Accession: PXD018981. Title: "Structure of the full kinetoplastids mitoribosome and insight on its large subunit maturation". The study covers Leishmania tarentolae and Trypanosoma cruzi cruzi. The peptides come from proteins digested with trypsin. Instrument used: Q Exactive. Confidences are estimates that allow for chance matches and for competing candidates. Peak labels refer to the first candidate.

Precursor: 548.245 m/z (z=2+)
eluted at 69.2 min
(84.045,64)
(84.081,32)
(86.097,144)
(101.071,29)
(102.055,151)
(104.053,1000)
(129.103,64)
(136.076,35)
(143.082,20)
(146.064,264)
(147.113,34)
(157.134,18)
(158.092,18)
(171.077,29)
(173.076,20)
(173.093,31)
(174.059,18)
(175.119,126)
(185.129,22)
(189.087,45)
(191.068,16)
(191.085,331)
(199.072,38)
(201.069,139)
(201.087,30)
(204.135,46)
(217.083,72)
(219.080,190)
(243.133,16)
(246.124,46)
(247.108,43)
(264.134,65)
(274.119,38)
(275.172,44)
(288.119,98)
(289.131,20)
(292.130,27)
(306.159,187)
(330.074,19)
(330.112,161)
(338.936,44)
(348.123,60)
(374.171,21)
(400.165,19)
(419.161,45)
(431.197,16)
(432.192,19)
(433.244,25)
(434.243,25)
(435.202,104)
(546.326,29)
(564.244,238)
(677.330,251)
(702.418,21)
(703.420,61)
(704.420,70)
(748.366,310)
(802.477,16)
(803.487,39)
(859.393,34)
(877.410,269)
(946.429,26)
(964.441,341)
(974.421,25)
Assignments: E-H2O immonium (84.05); L/I immonium (86.10); E immonium (102.06); M immonium (104.05); int(AL-CO) (157.13); y1-NH3 (158.09); int(EA-CO) (173.09); y1 (175.12); int(AL) (185.13); int(SE-CO) (189.09); a2 (191.09); int(SE-H2O) (199.07); b2-H2O (201.07); int(EA) (201.09); int(SE) (217.08); b2 (219.08); int(LE) (243.13); int(SEA) (288.12); y2-NH3 (289.13); y2 (306.16); b3-H2O (330.11); b3 (348.12); b4 (419.16); y3 (435.20); y4 (564.24); y5 (677.33); y6 (748.37); y7-H2O (859.39); y7 (877.41); y8-H2O (946.43); y8 (964.44)
Candidates, best first:
* MSEALEEMR [99%]
PTMs: none | Molecular formula: C43H74N12O17S2 | Intensity explained: 78% | Cleavages seen: 8 of 8 | From protein: Uncharacterized protein (LtaPh_3315600, A0A640KQV2) | Position in protein: 97-105 | Protein's organism: Leishmania tarentolae | Measured neutral mass: 1094.475 Da | Residues whose order the peaks leave open: none
Probable second peptide in the scan: QYVGVLGTAGK, 2+, precursor 546.81. Ions: y1 (147.11); y2 (204.14); y3 (275.17); b2 (292.13); y5 (433.24); y6 (546.33); y8 (702.42)